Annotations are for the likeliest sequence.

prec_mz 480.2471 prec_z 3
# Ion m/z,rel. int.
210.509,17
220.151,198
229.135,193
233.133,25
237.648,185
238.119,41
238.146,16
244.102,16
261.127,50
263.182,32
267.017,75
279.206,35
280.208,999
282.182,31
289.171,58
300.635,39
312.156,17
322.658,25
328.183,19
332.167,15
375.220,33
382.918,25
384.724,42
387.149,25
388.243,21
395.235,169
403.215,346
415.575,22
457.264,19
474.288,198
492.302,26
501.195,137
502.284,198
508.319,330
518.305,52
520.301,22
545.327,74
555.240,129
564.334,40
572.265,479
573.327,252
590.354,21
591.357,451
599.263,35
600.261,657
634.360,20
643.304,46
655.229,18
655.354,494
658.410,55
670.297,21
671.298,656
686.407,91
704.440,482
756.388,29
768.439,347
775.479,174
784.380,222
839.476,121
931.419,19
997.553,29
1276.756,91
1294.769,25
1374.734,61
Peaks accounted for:
- b2+, 220.151
- int(LM[+15.9949]-CO), 233.133
- int(LM[+15.9949]), 261.127
- y2-NH3+, 263.182
- y2+, 280.208
- b3-H3PO4+, 289.171
- b5++, 300.635
- y5++, 328.183
- int(ALM[+15.9949]), 332.167
- y6++, 384.724
- b3+, 387.149
- y3+, 395.235
- b4-H3PO4+, 403.215
- b4+, 501.195
- b5-H3PO4+, 502.284
- y4+, 508.319
- a5+, 572.265
- b6-H3PO4+, 573.327
- y5-CH4SO+, 591.357
- b5+, 600.261
- a6+, 643.304
- y5+, 655.354
- b6+, 671.298
- b7-H3PO4+, 686.407
- y6-CH4SO+, 704.440
- a7+, 756.388
- y6+, 768.439
- y7-CH4SO+, 775.479
- b7+, 784.380
- y7+, 839.476
- b8+, 931.419
Peptide: R[+6.0201]GS[+79.9663]NVALM[+15.9949]LDVR[+6.0201] [99%]
PTMs: a heavy SILAC label on R1, phosphorylation on S3, oxidation on M8 and a heavy SILAC label on R12
Monoisotopic mass: 1437.7202 Da
Error: -0.5 ppm
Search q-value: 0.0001
From protein: Tyrosine-protein phosphatase non-receptor type 7 (PTPN7, P35236)
Position in protein: 42-53
Taxon: Homo sapiens
Stretches of unproven order: R1-G2, V11-R12

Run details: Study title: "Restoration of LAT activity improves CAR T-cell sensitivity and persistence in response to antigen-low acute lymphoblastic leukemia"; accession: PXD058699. The sample analysed here came from Homo sapiens. Digestion: trypsin. Run on Q Exactive HF-X. Charge deconvolution was applied to those fragments whose charge was readable.